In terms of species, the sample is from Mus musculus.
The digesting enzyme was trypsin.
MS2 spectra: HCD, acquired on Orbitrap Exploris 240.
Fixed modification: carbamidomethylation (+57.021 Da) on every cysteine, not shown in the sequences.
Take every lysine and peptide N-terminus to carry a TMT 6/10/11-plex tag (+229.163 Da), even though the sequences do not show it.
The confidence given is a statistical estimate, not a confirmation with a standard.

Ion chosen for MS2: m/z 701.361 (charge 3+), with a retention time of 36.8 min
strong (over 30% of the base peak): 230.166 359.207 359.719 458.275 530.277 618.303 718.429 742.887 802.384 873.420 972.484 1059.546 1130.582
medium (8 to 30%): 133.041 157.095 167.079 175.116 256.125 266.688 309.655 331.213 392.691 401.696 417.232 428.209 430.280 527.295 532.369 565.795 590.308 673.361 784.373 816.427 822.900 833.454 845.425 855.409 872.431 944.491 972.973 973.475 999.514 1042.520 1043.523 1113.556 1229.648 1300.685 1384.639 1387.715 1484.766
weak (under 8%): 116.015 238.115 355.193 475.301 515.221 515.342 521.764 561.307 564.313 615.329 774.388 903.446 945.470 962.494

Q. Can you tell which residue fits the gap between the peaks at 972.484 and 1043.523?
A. Delta = 71.039; match: alanine (A) (residue mass 71.037).

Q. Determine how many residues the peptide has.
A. 15 residues in total.

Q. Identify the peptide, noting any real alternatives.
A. EVCPSAVAPEDGEKR
Certainty: secure, 99%
Other possibilities: -

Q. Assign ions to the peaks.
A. b3 618.303; y7 1059.546; b6 873.420; y4^2 359.719; y4 718.429; b1 359.207; b7 972.484; y8 1130.582; whole tag 230.166; b2 458.275; y7^2 530.277; b5 802.384; y12^2 742.887; y2^2 266.688; b8 1043.523; y12 1484.766; b5-18 784.373; y7-17 1042.520; y8^2 565.795; a6 845.425; y1 175.116; a3 590.308; y5^2 417.232; y9 1229.648; y13^2 822.900; y2 532.369; imm(C(cam)) 133.041; a2 430.280; y8-17 1113.556; y14^2 872.431; y5 833.454; b11 1384.639; b6-18 855.409; y6-18 944.491; int. PSA 256.125; y5-17 816.427; y11 1387.715; y10 1300.685; int. PSA-18 238.115; y9^2 615.329; y7-17^2 521.764; a5 774.388; int. PSAV 355.193; y6-17 945.470; y6 962.494; y2-17 515.342

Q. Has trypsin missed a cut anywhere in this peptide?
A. 1, located after K14.

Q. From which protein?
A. Autophagy protein 5 (Atg5, Q99J83), residues 221 to 235.

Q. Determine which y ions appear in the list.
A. y1, y2, y4, y5, y6, y7, y8, y9, y10, y11, y12, y13 and y14.